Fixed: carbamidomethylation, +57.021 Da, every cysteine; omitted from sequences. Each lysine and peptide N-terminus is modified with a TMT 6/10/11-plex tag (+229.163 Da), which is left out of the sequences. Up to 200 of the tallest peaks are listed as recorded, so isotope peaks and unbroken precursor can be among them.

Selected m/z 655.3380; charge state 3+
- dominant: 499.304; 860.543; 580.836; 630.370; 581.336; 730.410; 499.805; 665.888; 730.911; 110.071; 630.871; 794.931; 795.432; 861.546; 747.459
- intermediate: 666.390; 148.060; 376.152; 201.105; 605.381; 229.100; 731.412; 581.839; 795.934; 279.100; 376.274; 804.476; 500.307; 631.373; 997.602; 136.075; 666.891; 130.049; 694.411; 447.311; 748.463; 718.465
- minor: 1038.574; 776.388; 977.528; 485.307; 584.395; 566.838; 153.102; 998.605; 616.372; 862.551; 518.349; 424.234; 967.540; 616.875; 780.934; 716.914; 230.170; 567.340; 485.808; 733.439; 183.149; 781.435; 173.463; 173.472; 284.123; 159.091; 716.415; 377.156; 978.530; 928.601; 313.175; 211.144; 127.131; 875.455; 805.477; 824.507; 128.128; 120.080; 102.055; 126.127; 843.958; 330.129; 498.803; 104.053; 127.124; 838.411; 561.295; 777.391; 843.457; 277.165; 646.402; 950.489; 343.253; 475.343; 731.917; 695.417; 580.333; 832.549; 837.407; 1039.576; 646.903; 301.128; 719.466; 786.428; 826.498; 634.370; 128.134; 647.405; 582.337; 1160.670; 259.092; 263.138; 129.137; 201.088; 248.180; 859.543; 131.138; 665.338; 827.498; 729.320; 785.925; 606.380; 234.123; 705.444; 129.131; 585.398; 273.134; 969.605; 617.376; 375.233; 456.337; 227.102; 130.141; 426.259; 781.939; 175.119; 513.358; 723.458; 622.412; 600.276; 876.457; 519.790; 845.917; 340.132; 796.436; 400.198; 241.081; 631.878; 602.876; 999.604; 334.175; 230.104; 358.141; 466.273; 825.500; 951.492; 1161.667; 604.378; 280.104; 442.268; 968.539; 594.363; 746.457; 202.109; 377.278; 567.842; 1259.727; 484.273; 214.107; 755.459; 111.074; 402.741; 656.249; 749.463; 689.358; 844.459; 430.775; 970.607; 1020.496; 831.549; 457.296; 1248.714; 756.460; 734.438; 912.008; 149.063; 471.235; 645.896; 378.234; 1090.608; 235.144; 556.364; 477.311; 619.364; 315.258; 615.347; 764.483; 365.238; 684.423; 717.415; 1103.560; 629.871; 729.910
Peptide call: LLGAYLHYVAEEPME, confident
Chemical formula: C88[13C]4H139N18[15N]O26S
Theoretical neutral mass: 1962.9964 Da
Precursor error: -2.1 ppm
Bond coverage: 14 of 14
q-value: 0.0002
Protein match: Glutamate carboxypeptidase-like protein (CTHT_0040340, G0S9Y6)
Residues whose order the peaks leave open: none
Fragment matches: imm(E) (102.055) | imm(M) (104.053) | imm(H) (110.071) | imm(H) isotope (111.074) | reporter ion (126.127) | reporter ion (127.124) | reporter ion (127.131) | reporter ion (128.128) | reporter ion (128.134) | reporter ion (129.131) | reporter ion (129.137) | y1-18 (130.049) | reporter ion (130.141) | reporter ion (131.138) | imm(Y) (136.075) | y1 (148.060) | y1 isotope (149.063) | internal AE (201.088) | internal PM-28 (201.105) | internal PM-28 isotope (202.109) | internal EP (227.102) | internal PM (229.100) | internal PM isotope (230.104) | whole tag (230.170) | internal YV-28 (235.144) | internal EE-18 (241.081) | internal EE (259.092) | internal YV (263.138) | internal HY-28 (273.134) | y2 (279.100) | y2 isotope (280.104) | internal HY (301.128) | a1 (315.258) | internal AEE (330.129) | internal YVA (334.175) | b1 (343.253) | y3-18 (358.141) | y3 (376.152) | y3 isotope (377.156) | internal HYV (400.198) | b2 (456.337) | internal HYVA (471.235) | b7(2+) (499.304) | b7(2+) isotope (499.805) | b7(2+) 2nd isotope (500.307) | b3 (513.358) | b8(2+) (580.836) | b8(2+) isotope (581.336) | b8(2+) 2nd isotope (581.839) | b8(2+) 3rd isotope (582.337) | b4 (584.395) | b4 isotope (585.398) | y10-18(2+) (600.276) | b9(2+) (630.370) | b9(2+) isotope (630.871) | b9(2+) 2nd isotope (631.373) | b9(2+) 3rd isotope (631.878) | b10(2+) (665.888) | b10(2+) isotope (666.390) | b10(2+) 2nd isotope (666.891) | a5 (719.466) | b11(2+) (730.410) | b11(2+) isotope (730.911) | b11(2+) 2nd isotope (731.412) | b11(2+) 3rd isotope (731.917) | b5 (747.459) | b5 isotope (748.463) | b5 2nd isotope (749.463) | b12-18(2+) (785.925) | b12-18(2+) isotope (786.428) | b12(2+) (794.931) | b12(2+) isotope (795.432) | b12(2+) 2nd isotope (795.934) | b12(2+) 3rd isotope (796.436) | a6 (832.549) | b13(2+) (843.457) | b13(2+) isotope (843.958) | b13(2+) 2nd isotope (844.459) | b6 (860.543) | b6 isotope (861.546) | b6 2nd isotope (862.551) | a7 (969.605) | a7 isotope (970.607) | b7 (997.602) | b7 isotope (998.605) | b7 2nd isotope (999.604) | b8 (1160.670) | b8 isotope (1161.667) | b9 (1259.727)

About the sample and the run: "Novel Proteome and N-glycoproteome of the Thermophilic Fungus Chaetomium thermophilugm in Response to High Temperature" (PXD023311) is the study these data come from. Material from Thermochaetoides thermophila was analysed. Recorded for this sample: strain: CGMCC 3.17990; material: mycelium; medium: CCM medium; time: 3 days growth; temperature: 30, 50 and 55 °C mixed in one TMT set; fraction: 14. Proteins were cut into peptides with trypsin. Instrument = Q Exactive Plus; fragmentation = HCD.